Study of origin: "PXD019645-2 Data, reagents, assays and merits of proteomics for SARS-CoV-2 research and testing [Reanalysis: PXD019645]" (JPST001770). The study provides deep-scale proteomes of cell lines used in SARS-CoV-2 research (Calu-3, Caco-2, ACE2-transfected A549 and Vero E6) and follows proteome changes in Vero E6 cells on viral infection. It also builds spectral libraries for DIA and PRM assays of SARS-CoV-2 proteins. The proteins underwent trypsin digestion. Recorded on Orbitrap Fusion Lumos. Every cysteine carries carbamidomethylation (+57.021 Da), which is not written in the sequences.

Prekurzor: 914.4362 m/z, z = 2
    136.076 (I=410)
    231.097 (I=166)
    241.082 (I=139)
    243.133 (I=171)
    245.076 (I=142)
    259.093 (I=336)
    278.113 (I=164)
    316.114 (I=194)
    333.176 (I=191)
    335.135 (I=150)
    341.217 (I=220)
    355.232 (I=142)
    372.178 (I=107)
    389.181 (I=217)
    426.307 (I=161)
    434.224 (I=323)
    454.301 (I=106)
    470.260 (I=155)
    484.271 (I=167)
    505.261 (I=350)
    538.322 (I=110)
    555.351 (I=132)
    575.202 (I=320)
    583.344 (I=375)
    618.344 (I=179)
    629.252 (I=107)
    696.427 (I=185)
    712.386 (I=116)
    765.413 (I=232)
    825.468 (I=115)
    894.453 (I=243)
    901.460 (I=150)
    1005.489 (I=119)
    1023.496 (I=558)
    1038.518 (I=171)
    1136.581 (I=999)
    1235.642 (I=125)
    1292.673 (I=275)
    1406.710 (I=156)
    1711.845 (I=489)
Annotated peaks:
| m/z | ion |
|---|---|
| 333.176 | y3 +GEK |
| 434.224 | y4 +T |
| 505.261 | y5 +A |
| 618.344 | y6 +L |
| 765.413 | y7 +F |
| 894.453 | y8 +E |
| 1023.496 | y9 +E |
| 1136.581 | y10 +I |
| 1235.642 | y11 +V |
| 1292.673 | y12 +G |
| 1406.710 | y13 +N |
| 259.093 | b2 +EE |
| 1005.489 | y9-H2O |
| 241.082 | b2-H2O |
| 231.097 | a2 |
| 243.133 | internal IE |
| 278.113 | internal YN |
| 335.135 | internal YNG |
| 372.178 | internal IEE |
| 136.076 | imm Y |
Candidate peptides:
1. EEYNGVIEEFLATGEK [high, 99%]
Molecular formula: C81H122N18O30 | Precursor mass error: +0.2 ppm | Intensity explained: 59% | Precursor neutral mass: 1826.858 Da | Order taken from the database: G14-K16